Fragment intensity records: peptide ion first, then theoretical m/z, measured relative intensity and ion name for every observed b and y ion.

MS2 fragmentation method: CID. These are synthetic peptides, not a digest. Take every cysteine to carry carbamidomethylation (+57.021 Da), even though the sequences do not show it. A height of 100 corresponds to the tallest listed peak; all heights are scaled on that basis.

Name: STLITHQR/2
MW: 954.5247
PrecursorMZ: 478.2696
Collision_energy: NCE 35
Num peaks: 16
175.119 5 y1
189.087 5 b2
271.146 4 y4 2+
302.171 22 b3
303.178 23 y2
327.688 13 y5 2+
384.230 56 y6 2+
415.255 11 b4
434.754 12 y7 2+
440.236 33 y3
516.303 5 b5
541.284 100 y4
653.362 9 b6
654.368 57 y5
767.452 20 y6
781.420 6 b7

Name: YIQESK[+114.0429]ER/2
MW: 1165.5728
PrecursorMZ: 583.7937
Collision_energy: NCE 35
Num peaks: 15
175.119 5 y1
277.155 32 b2
304.162 22 y2
405.213 33 b3
445.720 58 y6 2+
496.738 4 b7 2+
502.262 32 y7 2+
534.256 12 b4
546.299 22 y3
621.288 5 b5
633.331 69 y4
762.374 100 y5
863.426 8 b6
890.433 96 y6
992.468 12 b7

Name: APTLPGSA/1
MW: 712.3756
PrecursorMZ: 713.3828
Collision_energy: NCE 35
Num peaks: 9
234.108 1 y3
270.145 5 b3
331.161 100 y4
383.229 23 b4
444.245 15 y5
480.282 2 b5
537.303 5 b6
624.335 48 b7
642.346 7 y7

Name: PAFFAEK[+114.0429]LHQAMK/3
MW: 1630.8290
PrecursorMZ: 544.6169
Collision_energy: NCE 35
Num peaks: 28
169.097 9 b2
175.099 3 y3 2+
278.153 2 y2
307.658 2 y5 2+
316.166 8 b3
349.190 4 y3
364.200 1 y6 2+
453.229 2 b7 2+
463.234 3 b4
477.249 8 y4
485.269 7 y7 2+
509.771 4 b8 2+
534.271 6 b5
549.790 1 y8 2+
578.301 3 b9 2+
585.308 25 y9 2+
614.308 11 y5
642.330 2 b10 2+
658.843 50 y10 2+
663.314 5 b6
677.849 5 b11 2+
727.392 7 y6
732.377 100 y11 2+
743.369 14 b12 2+
767.895 66 y12 2+
969.530 1 y7
1018.536 1 b8
1098.572 1 y8

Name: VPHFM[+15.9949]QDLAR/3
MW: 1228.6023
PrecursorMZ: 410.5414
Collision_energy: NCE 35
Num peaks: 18
175.119 1 y1
246.156 10 y2
301.666 2 y5 2+
314.649 4 b5 2+
334.187 3 b3
359.240 17 y3
375.184 3 y6 2+
378.679 3 b6 2+
436.192 21 b7 2+
448.718 4 y7 2+
474.267 12 y4
481.256 2 b4
492.734 3 b8 2+
517.248 4 y8 2+
565.774 100 y9 2+
602.326 4 y5
628.291 3 b5
871.377 1 b7

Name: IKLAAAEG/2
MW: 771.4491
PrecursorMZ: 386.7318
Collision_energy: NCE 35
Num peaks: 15
205.082 13 y2
242.186 24 b2
276.119 10 y3
284.694 4 b6 2+
330.190 2 y7 2+
347.156 26 y4
349.216 100 b7 2+
355.270 5 b3
418.193 4 y5
426.307 29 b4
497.345 15 b5
531.277 35 y6
568.382 28 b6
659.372 9 y7
697.424 9 b7

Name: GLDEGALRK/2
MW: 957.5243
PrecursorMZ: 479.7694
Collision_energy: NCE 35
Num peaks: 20
147.113 9 y1
171.113 17 b2
244.171 2 y4 2+
272.682 6 y5 2+
286.140 32 b3
303.214 13 y2
337.203 51 y6 2+
394.717 100 y7 2+
406.717 5 b8 2+
415.182 13 b4
416.298 28 y3
451.259 56 y8 2+
472.204 6 b5
487.335 12 y4
543.241 3 b6
544.357 79 y5
656.325 11 b7
673.399 40 y6
788.426 52 y7
812.426 29 b8

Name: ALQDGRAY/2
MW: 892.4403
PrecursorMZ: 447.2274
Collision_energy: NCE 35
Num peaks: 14
182.081 18 y1
185.128 22 b2
253.118 8 y2
313.187 15 b3
355.167 100 y6 2+
356.690 4 b7 2+
409.219 2 y3
411.709 10 y7 2+
428.214 9 b4
466.241 16 y4
581.268 58 y5
641.337 7 b6
709.326 55 y6
712.374 18 b7

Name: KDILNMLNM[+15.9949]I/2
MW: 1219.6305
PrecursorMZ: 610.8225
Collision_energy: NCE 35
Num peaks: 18
244.129 4 b2
279.137 12 y2
357.213 12 b3
358.194 14 b6 2+
393.180 37 y3
470.297 31 b4
471.758 10 b8 2+
506.264 31 y4
545.275 100 b9 2+
584.340 19 b5
637.305 31 y5
715.381 25 b6
751.348 27 y6
828.465 43 b7
864.432 10 y7
942.508 20 b8
977.516 4 y8
1089.543 7 b9

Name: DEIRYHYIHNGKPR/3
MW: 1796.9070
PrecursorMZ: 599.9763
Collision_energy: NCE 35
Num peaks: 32
175.119 12 y1
245.077 6 b2
272.172 12 y2
286.169 3 y5 2+
354.699 47 y6 2+
358.161 3 b3
400.267 6 y3
407.696 31 b6 2+
411.241 12 y7 2+
457.288 44 y4
489.227 69 b7 2+
492.772 25 y8 2+
514.262 9 b4
545.769 37 b8 2+
561.302 88 y9 2+
571.331 100 y5
614.299 53 b9 2+
642.833 12 y10 2+
671.320 31 b10 2+
677.325 9 b5
699.831 16 b11 2+
708.390 81 y6
720.884 16 y11 2+
763.879 12 b12 2+
777.426 16 y12 2+
812.405 19 b13 2+
814.384 50 b6
821.474 31 y7
841.947 9 y13 2+
977.448 22 b7
984.537 6 y8
1090.532 44 b8

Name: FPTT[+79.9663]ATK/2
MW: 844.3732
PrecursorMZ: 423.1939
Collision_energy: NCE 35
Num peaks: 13
147.113 32 y1
245.128 88 b2
248.160 29 y2
250.609 3 y4 2+
301.133 12 y5 2+
319.198 18 y3
346.176 15 b3
500.212 12 y4
527.190 6 b4
598.227 9 b5
601.259 82 y5
698.312 100 y6
699.275 38 b6

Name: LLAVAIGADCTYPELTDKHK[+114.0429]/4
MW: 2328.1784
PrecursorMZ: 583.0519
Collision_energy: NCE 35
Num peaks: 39
199.611 10 y2 2+
227.175 15 b2
248.133 3 y5 3+
261.156 7 y1
263.658 2 y3 2+
285.828 4 y6 3+
298.213 10 b3
361.193 4 y8 3+
371.696 3 y5 2+
397.281 14 b4
398.215 8 y2
415.547 5 y9 3+
428.238 13 y6 2+
468.318 53 b5
492.759 9 y7 2+
502.573 30 y11 3+
526.310 17 y3
541.285 100 y8 2+
564.595 57 y13 3+
621.297 24 y15 3+
622.817 53 y9 2+
638.424 27 b7
641.337 9 y4
644.976 37 y16 3+
677.998 13 y17 3+
690.351 12 b19 3+
701.677 67 y18 3+
709.461 14 b8
739.372 9 y19 3+
742.384 7 y5
753.356 63 y11 2+
810.870 41 y12 2+
824.488 12 b9
846.388 10 y13 2+
874.899 19 y14 2+
931.441 5 y15 2+
966.493 3 b18 2+
984.511 1 y7
1085.566 2 b11

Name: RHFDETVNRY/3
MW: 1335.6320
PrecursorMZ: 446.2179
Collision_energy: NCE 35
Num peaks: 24
147.587 2 b2 2+
182.081 10 y1
221.121 7 b3 2+
226.616 2 y3 2+
276.150 10 y4 2+
278.635 100 b4 2+
294.167 29 b2
326.674 15 y5 2+
338.182 7 y2
343.156 47 b5 2+
391.196 9 y6 2+
393.680 75 b6 2+
452.225 73 y3
500.236 5 b8 2+
522.243 7 y8 2+
551.294 61 y4
556.263 20 b4
578.286 26 b9 2+
590.773 3 y9 2+
652.341 34 y5
685.305 17 b5
781.384 17 y6
786.353 16 b6
896.411 4 y7

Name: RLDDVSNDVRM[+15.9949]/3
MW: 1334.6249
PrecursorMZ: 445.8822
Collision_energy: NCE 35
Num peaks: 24
166.053 35 y1
211.115 7 y3 2+
268.628 6 y4 2+
270.192 3 b2
300.161 33 b5 2+
322.154 52 y2
325.650 45 y5 2+
343.677 67 b6 2+
369.166 90 y6 2+
385.219 9 b3
400.698 9 b7 2+
418.700 26 y7 2+
421.223 48 y3
458.212 48 b8 2+
500.246 61 b4
507.746 33 b9 2+
536.250 46 y4
585.797 70 b10 2+
599.315 100 b5
650.293 41 y5
686.347 30 b6
737.325 17 y6
800.390 3 b7
915.417 4 b8